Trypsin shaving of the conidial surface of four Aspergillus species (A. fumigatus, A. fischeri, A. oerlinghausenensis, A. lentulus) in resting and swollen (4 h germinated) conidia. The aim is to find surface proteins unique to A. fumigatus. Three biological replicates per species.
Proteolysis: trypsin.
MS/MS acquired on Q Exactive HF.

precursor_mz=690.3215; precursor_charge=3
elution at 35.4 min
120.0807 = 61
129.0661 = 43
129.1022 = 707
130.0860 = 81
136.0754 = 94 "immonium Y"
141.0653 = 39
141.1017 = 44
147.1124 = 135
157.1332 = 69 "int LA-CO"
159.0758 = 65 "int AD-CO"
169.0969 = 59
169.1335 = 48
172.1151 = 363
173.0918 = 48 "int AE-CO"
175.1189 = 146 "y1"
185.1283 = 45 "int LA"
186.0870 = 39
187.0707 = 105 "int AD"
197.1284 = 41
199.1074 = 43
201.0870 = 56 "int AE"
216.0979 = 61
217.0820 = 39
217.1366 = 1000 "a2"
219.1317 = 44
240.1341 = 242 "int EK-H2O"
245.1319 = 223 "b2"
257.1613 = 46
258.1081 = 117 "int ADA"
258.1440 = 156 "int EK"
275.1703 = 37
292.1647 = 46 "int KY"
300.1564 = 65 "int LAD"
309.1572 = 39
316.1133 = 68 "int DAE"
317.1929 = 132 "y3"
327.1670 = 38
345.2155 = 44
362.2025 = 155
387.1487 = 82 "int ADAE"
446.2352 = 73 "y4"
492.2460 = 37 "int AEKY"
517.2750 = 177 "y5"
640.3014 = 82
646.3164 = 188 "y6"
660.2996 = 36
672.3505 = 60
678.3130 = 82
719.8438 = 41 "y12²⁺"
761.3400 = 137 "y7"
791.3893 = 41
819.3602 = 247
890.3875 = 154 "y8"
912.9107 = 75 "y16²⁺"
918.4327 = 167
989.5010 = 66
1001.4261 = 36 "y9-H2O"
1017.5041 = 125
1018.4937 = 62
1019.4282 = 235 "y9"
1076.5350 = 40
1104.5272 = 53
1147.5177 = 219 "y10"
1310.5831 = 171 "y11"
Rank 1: MLADAEKYKEEDEAEAAR
How sure: 99%
Mods: none | Elemental formula: C86H137N23O34S | Calculated mass: 2067.9419 Da | Mass error: +0.4 ppm | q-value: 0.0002 | Measured neutral mass: 2067.943 Da